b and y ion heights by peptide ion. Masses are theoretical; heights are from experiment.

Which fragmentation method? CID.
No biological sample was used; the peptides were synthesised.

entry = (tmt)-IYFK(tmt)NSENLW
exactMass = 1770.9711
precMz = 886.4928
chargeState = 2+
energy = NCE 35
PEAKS
343.254|90 b1
506.318|100 b2
562.847|90 b5++
606.363|70 b6++
653.386|50 b3
670.884|260 b7++
727.906|999 b8++
762.342|70 y6
784.448|919 b9++
1010.644|60 b4
1119.600|70 y7
1124.687|40 b5
1211.719|20 b6
1266.668|90 y8
1340.761|40 b7
1429.731|190 y9
1454.804|20 b8

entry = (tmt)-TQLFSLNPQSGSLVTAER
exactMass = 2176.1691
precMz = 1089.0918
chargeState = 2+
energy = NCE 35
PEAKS
331.218|50 b1
375.199|20 y3
459.276|220 b2
460.246|40 y9++
476.246|110 y4
572.361|290 b3
572.801|30 y11++
575.315|60 y5
688.399|50 y6
719.429|280 b4
775.431|40 y7
806.461|310 b5
832.452|140 y8
859.957|10 y16++
919.484|480 y9
923.987|10 y17++
1033.588|979 b7
1047.543|60 y10
1130.641|30 b8
1144.596|999 y11
1258.699|529 b9
1345.731|50 b10
1371.723|180 y13
1402.753|20 b11
1458.755|470 y14
1489.785|60 b12
1602.869|60 b13
1605.823|330 y15
1701.937|120 b14
1718.907|120 y16
1802.985|40 b15
1846.966|80 y17
1874.022|20 b16

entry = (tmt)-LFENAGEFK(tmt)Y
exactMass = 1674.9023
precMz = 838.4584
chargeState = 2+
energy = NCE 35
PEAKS
343.254|270 b1
490.323|180 b2
529.279|10 y7++
539.339|190 y2
619.365|390 b3
686.407|519 y3
733.408|559 b4
747.922|999 b9++
804.445|300 b5
815.450|400 y4
861.467|90 b6
872.472|460 y5
943.509|360 y6
990.509|470 b7
1057.552|559 y7
1137.578|160 b8
1186.594|290 y8
1333.663|599 y9

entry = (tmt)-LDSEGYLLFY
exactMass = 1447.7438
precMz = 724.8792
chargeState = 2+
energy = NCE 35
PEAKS
329.150|478 y2
442.234|87 y3
555.318|87 y4
674.356|87 b4
894.441|217 b6
1007.525|348 b7
1120.609|999 b8

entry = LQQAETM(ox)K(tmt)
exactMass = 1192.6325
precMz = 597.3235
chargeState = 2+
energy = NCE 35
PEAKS
242.150|290 b2
370.208|230 b3
376.276|430 y1
377.204|60 y4++
412.723|30 y5++
441.246|160 b4
476.752|999 y6++
523.311|420 y2
540.781|130 y7++
570.288|340 b5
624.359|609 y3
671.336|120 b6
753.401|440 y4
818.371|90 b7
824.439|490 y5
952.497|480 y6

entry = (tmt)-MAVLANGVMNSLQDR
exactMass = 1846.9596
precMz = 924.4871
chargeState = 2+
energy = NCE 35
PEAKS
361.211|173 b1
418.204|19 y3
432.248|384 b2
531.289|519 y4
602.791|38 y11++
618.321|58 y5
644.400|384 b4
708.867|38 y13++
715.437|327 b5
732.363|135 y6
829.480|192 b6
863.404|173 y7
886.502|730 b7
962.472|999 y8
985.570|154 b8
1019.494|211 y9
1116.611|173 b9
1133.537|346 y10
1204.574|442 y11
1230.654|77 b10
1317.686|442 b11
1416.726|192 y13
1430.770|38 b12
1487.763|211 y14
1558.828|19 b13
1673.855|307 b14

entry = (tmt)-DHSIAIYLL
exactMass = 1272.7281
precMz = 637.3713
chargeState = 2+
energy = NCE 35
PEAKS
245.186|20 y2
341.690|10 b4++
377.208|130 b5++
408.249|30 y3
433.750|370 b6++
515.282|999 b7++
571.824|579 b8++
682.372|30 b4
753.409|50 b5
866.493|180 b6
1029.557|50 b7

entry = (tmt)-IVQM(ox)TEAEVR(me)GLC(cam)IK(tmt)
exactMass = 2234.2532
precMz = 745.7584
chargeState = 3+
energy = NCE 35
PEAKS
343.254|120 b1
376.276|100 y1
442.323|80 b2
489.360|60 y2
544.844|999 y7++
570.381|70 b3
609.366|20 y8++
644.884|320 y9++
649.390|110 y3
709.405|170 y10++
717.417|130 b4
737.400|40 b11++
759.929|50 y11++
762.474|50 y4
793.942|10 b12++
818.464|30 b5
819.496|210 y5
833.447|40 y12++
873.958|20 b13++
897.476|70 y13++
930.500|70 b14++
947.507|280 b6
989.613|20 y6
1018.544|20 b7
1147.587|160 b8
1246.655|20 b9

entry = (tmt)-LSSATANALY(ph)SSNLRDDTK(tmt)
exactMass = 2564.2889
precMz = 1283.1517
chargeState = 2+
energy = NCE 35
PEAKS
376.276|80 y1
430.286|90 b2
477.323|519 y2
588.355|50 b4
592.350|270 y3
689.403|230 b5
707.377|80 y4
760.440|160 b6
846.414|10 y12++
863.478|110 y5
874.483|150 b7
903.435|120 y13++
929.967|40 b15++
938.954|50 y14++
945.520|270 b8
976.562|90 y6
987.480|120 b16++
989.478|110 y15++
1024.996|60 y16++
1044.994|170 b17++
1058.604|270 b9
1068.512|80 y17++
1090.605|190 y7
1095.517|100 b18++
1112.028|320 y18++
1177.637|320 y8
1264.669|999 y9
1301.634|150 b10
1388.666|50 b11
1475.698|10 b12
1507.699|230 y10
1589.741|40 b13
1620.783|70 y11
1691.820|90 y12
1702.825|60 b14
1805.863|70 y13
1858.926|30 b15
1876.900|70 y14
1973.953|330 b16
1977.948|60 y15

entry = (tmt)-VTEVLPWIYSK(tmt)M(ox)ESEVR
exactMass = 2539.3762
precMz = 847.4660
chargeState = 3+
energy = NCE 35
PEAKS
274.187|333 y2
490.262|333 y4
658.397|666 b4
771.481|999 b5
885.458|333 y12++
1026.068|333 b13++
1106.580|666 y16++
1134.105|999 b15++
1183.640|666 b16++